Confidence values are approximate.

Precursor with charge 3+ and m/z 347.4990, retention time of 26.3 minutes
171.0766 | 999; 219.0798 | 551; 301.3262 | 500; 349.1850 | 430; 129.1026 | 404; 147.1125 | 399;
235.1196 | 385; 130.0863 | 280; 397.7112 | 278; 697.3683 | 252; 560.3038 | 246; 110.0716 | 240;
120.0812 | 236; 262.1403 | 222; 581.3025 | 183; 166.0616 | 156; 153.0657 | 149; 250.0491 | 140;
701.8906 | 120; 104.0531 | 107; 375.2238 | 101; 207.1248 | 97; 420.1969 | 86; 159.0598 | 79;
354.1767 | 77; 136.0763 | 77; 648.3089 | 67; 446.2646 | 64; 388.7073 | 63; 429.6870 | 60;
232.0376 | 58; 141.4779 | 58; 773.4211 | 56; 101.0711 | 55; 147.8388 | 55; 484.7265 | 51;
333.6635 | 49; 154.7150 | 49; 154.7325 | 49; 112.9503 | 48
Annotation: 104.0531 = Imm-M; 110.0716 = Imm-H; 129.1026 = y1-H2O; 130.0863 = y1-NH3; 147.1125 = y1; 207.1248 = int. PH-CO; 219.0798 = a2; 235.1196 = int. PH; 262.1403 = y2; 349.1850 = y6²⁺; 375.2238 = y3; 388.7073 = y7-H2O²⁺; 397.7112 = y7²⁺; 420.1969 = int. PHNA; 446.2646 = y4; 560.3038 = y5; 648.3089 = int. PHNALD; 697.3683 = y6
Top hit: DMPHNALDK
ID confidence: secure
Runners-up: none
Formula: C43H69N13O15S; Monoisotopic mass: 1039.4757 Da; Mass error: -0.5 ppm; Bonds covered: 7 of 8; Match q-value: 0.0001; Measured neutral mass: 1039.475 Da; Order not fixed by the main ion series: D1-M2

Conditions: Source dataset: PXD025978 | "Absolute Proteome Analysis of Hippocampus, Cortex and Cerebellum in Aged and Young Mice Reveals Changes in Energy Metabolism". In terms of species, the sample is from Mus musculus. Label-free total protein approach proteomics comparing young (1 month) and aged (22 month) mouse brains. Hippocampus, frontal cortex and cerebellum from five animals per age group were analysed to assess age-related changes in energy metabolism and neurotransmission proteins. The sample: strain: C57BL/10J; extract: SDS lysate, MED FASP LysC and trypsin digest. The peptides result from digestion with trypsin. Data were collected with HCD fragmentation on Q Exactive HF.